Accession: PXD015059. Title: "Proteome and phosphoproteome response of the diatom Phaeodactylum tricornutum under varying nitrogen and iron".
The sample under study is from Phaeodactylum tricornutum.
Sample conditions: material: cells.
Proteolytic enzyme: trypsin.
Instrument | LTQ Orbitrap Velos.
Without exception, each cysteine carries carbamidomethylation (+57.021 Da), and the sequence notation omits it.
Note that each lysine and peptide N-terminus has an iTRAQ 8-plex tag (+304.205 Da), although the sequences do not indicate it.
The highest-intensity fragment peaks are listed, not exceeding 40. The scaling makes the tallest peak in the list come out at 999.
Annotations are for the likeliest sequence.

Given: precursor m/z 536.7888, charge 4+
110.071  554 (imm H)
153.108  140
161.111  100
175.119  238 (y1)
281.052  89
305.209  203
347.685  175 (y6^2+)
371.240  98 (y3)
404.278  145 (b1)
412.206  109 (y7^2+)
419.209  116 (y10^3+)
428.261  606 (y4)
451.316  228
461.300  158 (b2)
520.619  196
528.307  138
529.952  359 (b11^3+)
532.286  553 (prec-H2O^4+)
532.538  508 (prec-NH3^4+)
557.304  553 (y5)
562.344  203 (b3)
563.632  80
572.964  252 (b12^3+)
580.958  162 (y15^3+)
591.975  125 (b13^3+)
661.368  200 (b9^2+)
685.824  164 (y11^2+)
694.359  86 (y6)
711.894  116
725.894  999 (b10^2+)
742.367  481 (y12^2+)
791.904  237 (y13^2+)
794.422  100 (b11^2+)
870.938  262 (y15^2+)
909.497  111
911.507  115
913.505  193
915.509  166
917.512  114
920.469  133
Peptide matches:
1. VGTVIDRFEEHEGPVR 0.99
Mods: only the fixed ones; Elemental formula: C87[13C]7H150N27[15N]O29; Precursor mass error: -3.2 ppm; Share of listed intensity explained: 78%; Protein's organism: Phaeodactylum tricornutum; Observed mass: 2143.126 Da; Stretches of unproven order: R7-E9, P14-V15